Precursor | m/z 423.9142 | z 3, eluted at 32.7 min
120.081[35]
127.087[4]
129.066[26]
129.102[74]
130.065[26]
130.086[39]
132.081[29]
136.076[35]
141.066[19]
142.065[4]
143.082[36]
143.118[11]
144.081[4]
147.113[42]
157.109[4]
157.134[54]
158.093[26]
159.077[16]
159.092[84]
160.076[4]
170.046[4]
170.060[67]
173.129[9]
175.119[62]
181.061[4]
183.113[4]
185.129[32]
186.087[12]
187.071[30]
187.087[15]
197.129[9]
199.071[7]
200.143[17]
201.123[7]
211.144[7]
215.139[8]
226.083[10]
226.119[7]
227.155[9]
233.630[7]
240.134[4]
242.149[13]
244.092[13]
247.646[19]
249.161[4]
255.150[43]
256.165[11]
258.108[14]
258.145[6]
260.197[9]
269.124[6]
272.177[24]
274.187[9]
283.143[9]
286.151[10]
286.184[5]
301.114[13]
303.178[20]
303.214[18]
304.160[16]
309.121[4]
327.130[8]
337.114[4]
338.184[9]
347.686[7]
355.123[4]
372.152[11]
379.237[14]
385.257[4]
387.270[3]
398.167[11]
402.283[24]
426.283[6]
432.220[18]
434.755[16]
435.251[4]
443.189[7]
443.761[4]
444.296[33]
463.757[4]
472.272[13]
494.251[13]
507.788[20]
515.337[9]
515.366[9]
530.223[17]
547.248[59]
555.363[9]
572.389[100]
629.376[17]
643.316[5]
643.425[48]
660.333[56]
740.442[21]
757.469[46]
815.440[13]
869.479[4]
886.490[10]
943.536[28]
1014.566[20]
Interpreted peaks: nothing assigned
Matches: unknown
Neutral mass: 1268.721 Da

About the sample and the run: Digestion of the proteins employed trypsin. The measurements used Q Exactive as the mass spectrometer and HCD for fragmentation.